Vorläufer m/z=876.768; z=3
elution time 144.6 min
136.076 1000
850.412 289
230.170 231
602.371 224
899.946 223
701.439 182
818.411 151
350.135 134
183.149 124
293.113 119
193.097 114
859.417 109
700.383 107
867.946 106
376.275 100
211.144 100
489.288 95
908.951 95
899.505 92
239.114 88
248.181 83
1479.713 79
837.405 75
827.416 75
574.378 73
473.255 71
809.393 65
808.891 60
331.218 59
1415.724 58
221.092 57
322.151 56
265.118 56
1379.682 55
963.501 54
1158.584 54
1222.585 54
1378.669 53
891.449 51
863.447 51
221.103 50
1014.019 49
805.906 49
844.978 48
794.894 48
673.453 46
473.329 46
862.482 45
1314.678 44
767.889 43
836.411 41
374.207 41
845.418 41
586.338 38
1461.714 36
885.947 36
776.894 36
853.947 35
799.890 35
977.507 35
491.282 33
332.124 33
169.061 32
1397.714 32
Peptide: (+229.16)-TTGIVM(+15.99)DSGDGVTHTVPIYEGYA (0.90)
Chemical formula: C112[13C]4H179N26[15N]O40S
Calculated mass: 2627.2628 Da
Bond coverage: 12 of 22
Precursor neutral mass: 2627.282 Da
Termini: one end was not made by the enzyme
Peak assignments:
| m/z | ion |
|---|---|
| 136.08 | imm(Y) |
| 183.15 | PI-CO internal |
| 193.10 | GY-CO internal |
| 211.14 | PI internal |
| 221.09 | GY internal |
| 221.10 | TH-H2O internal |
| 230.17 | whole tag |
| 239.11 | TH internal |
| 265.12 | YE-CO internal |
| 293.11 | YE internal |
| 331.22 | b1+ |
| 332.12 | YEG-H2O internal |
| 350.14 | YEG internal |
| 374.21 | PIY internal |
| 489.29 | b3+ |
| 574.38 | a4+ |
| 602.37 | b4+ |
| 701.44 | b5+ |
| 799.89 | b14-H2O++ |
| 808.89 | b14++ |
| 809.39 | b14++ M+1 |
| 850.41 | b15-H2O++ |
| 859.42 | b15++ |
| 899.51 | b7-CH4SO+ |
| 899.95 | b16-H2O++ |
| 908.95 | b16++ |
| 963.50 | b7+ |
| 1014.02 | b18++ |
| 1158.58 | b10-CH4SO+ |
| 1222.59 | b10+ |
| 1314.68 | b12-CH4SO+ |
| 1378.67 | b12+ |
| 1379.68 | b12+ M+1 |
| 1415.72 | b13-CH4SO+ |
| 1461.71 | b13-H2O+ |
| 1479.71 | b13+ |

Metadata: The sample was sourced from Homo sapiens. The proteins were cleaved with trypsin. How were the spectra acquired? On Q Exactive, using HCD.